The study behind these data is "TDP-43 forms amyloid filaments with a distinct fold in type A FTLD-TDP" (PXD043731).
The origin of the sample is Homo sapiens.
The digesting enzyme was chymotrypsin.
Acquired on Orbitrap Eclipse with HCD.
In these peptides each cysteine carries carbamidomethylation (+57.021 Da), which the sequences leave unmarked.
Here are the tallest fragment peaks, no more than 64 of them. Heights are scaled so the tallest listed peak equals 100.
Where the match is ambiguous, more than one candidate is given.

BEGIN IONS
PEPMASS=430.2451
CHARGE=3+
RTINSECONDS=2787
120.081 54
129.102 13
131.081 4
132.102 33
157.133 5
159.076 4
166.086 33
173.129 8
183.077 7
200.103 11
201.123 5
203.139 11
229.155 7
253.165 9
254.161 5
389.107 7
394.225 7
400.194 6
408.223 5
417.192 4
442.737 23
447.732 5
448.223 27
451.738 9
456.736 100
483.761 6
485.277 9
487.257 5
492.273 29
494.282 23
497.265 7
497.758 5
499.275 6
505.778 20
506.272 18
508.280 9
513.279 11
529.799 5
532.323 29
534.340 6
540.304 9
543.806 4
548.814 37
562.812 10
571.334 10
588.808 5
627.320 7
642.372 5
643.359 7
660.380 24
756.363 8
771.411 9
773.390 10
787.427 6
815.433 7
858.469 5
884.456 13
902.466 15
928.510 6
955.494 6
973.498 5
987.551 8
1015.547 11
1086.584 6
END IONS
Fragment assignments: 132.102 is y1, 203.139 is y2, 159.076 is b2, 815.433 is b8, 408.223 is b8++, 902.466 is b9, 451.738 is b9++, 1015.547 is b10, 508.280 is b10++, 1086.584 is b11, 884.456 is b9-H2O, 442.737 is b9-H2O++, 499.275 is b10-H2O++, 131.081 is a2, 987.551 is a10
Candidate: ASKERSGVSLAAL
How sure: almost certain
Modifications: none; Molecular formula: C54H97N17O19; Calculated mass: 1287.7147 Da; Error: -0.9 ppm; Cleavages seen: 6 of 12; Peptide ends: one end was not made by the enzyme; Residues the ladder does not order: A1-S2, K3-V8